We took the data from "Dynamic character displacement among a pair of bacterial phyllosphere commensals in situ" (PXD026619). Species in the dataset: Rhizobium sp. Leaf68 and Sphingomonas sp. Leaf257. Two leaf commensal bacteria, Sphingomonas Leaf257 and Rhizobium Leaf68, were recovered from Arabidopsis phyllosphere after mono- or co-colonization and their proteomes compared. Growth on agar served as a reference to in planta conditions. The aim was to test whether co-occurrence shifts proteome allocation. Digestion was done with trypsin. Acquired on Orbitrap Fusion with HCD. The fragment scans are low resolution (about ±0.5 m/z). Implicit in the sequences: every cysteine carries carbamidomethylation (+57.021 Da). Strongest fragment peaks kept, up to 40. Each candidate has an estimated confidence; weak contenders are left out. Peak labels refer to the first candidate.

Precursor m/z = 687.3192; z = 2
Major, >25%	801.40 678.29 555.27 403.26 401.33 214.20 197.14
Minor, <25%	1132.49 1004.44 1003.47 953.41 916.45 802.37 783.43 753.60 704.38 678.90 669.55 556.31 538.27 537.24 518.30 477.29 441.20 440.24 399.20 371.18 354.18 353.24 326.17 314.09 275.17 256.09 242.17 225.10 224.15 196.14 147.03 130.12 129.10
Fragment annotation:
- 129.10: y1-H2O
- 147.03: y1
- 214.20: a2
- 224.15: b2-H2O
- 225.10: b2-NH3
- 242.17: b2
- 275.17: y3
- 353.24: b3-H2O
- 354.18: b3-NH3
- 371.18: b3
- 401.33: y8²⁺
- 403.26: y5
- 440.24: b4-H2O
- 518.30: y6
- 555.27: b5-H2O
- 678.29: p-H2O²⁺
- 704.38: y7
- 783.43: y8-H2O
- 801.40: y8
- 802.37: y8 isotope
- 916.45: y9
- 953.41: b8-H2O
- 1003.47: y10
- 1004.44: y10 isotope
- 1132.49: y11
Putative IDs:
1) QLESDPWDGAGAK [confident, 99%]
Modified residues: none | Chemical formula: C59H88N16O22 | Calculated monoisotopic mass: 1372.6259 Da | Precursor error: -1.5 ppm | Backbone bonds with an ion: 9 of 12